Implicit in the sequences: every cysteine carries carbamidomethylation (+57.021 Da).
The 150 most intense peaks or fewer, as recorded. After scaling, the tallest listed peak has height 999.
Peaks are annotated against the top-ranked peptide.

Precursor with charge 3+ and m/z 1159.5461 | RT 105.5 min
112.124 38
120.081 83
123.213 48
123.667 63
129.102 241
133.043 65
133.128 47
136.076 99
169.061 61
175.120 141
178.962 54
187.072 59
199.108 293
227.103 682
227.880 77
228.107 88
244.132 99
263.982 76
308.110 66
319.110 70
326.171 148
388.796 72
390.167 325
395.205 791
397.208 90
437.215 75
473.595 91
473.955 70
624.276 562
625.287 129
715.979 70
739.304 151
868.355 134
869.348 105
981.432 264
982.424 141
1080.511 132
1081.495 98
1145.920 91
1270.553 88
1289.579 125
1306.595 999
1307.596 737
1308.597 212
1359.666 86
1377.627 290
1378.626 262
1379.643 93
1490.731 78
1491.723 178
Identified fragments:
120.081  F immonium
133.043  C(cam) immonium
136.076  Y immonium
169.061  b2-H2O
175.120  y1
187.072  b2
199.108  internal TP
227.103  internal PE
228.107  internal PE M+1
244.132  internal KD
308.110  internal FC
319.110  internal CGT
326.171  internal PEV
390.167  internal PEY
395.205  y3
397.208  internal APEV
624.276  y5
739.304  y6
868.355  y7
981.432  y8
1080.511  y9
1289.579  y11-NH3
1306.595  y11
1307.596  y11 M+1
1308.597  y11 M+2
1377.627  y12
1378.626  y12 M+1
1490.731  y13
Match: EGIKDGATMKTFCGTPEYLAPEVLEDNDYGR (prob. 90%)
Chemical formula: C150H230N38O53S2
Protein's organism: Homo sapiens
Neutral mass: 3475.616 Da

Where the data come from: In terms of species, the sample is from Homo sapiens. Conditions of this sample: strain: HEK293T; material: cells; genotype: HA-AKT1 overexpression; time: 48 h post transfection; extract: HA immunoprecipitation, AKT1 gel band. The protein sample was treated with trypsin for digestion. Spectra were acquired by HCD fragmentation; the instrument was Orbitrap Fusion Lumos.